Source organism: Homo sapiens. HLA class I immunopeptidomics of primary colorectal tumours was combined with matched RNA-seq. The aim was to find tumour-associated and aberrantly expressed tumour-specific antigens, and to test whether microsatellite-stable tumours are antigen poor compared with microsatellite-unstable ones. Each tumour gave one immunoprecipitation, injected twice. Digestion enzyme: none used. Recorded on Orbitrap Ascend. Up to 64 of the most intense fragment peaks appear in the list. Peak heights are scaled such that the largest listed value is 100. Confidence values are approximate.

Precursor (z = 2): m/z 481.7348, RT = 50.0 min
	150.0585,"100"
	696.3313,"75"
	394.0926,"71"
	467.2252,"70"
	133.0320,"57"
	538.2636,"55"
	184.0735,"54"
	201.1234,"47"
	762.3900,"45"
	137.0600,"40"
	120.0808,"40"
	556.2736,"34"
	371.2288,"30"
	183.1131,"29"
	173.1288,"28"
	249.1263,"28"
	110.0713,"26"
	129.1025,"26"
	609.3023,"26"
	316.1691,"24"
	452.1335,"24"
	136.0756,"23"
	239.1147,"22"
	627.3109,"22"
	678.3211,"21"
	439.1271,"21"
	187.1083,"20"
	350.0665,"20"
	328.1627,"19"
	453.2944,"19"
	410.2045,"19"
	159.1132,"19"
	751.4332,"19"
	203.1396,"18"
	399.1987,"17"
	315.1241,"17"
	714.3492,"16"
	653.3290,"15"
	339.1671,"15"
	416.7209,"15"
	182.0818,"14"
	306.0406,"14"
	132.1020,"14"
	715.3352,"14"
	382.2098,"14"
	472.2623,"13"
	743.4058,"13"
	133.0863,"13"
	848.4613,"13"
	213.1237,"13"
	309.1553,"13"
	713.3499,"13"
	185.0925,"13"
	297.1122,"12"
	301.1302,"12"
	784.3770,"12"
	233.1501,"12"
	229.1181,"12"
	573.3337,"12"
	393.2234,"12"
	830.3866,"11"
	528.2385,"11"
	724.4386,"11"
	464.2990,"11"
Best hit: EVAGAGAASVM
Certainty: 99%
Mods: none | Molecular formula: C39H67N11O15S | Calculated mass: 961.4539 Da | Intensity explained: 33% | Cleavages seen: 5 of 10 | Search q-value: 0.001 | Source protein: Phospholipase A and acyltransferase 3 (PLAAT3, P53816) | Location: 41-51
Ions assigned: 150.0585: y1 | 201.1234: a2 | 229.1181: b2 | 249.1263: y2 | 339.1671: b4-H2O | 410.2045: b5-H2O | 467.2252: b6-H2O | 538.2636: b7-H2O | 556.2736: b7 | 609.3023: b8-H2O | 627.3109: b8 | 696.3313: b9-H2O | 714.3492: b9